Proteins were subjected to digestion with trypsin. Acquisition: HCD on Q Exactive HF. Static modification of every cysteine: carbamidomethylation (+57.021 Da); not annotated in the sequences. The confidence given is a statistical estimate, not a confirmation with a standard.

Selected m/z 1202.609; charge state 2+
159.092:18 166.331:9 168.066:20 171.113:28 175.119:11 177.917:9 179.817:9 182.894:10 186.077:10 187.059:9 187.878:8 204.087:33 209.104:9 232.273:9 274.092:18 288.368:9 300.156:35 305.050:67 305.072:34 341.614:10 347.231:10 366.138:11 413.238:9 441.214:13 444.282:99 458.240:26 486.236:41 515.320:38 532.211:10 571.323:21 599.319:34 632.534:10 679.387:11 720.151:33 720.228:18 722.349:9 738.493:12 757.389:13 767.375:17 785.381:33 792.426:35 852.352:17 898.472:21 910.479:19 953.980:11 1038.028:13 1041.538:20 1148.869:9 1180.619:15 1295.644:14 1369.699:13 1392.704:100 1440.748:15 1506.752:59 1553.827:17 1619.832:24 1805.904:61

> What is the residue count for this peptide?
Peptide length = 22 residues.

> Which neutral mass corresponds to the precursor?
2403.203 Da, calculated as (m/z − 1.00728) × 2.

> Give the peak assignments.
imm W	159.092
b2	171.113
b3	300.156
y3	347.231
int IGEI	413.238
y4	444.282
a4	458.240
b4	486.236
y5	515.320
a5	571.323
b5	599.319
a7	757.389
b7-18	767.375
b7	785.381
y7	792.426
b8	898.472
y11	1180.619
y12	1295.644
y13	1392.704
y14	1506.752
y15	1619.832
y17	1805.904

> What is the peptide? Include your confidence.
GLEWIGEINPDSSTINYAPSLK
Estimated probability: 99%

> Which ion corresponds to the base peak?
The ion y13 accounts for m/z 1392.704: the last 13 residues (PDSSTINYAPSLK), charge 1+.

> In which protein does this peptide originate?
IgM heavy chain VDJ region (X5J4R8), residues 35 to 56; the same sequence is also encoded elsewhere (other genes: 3).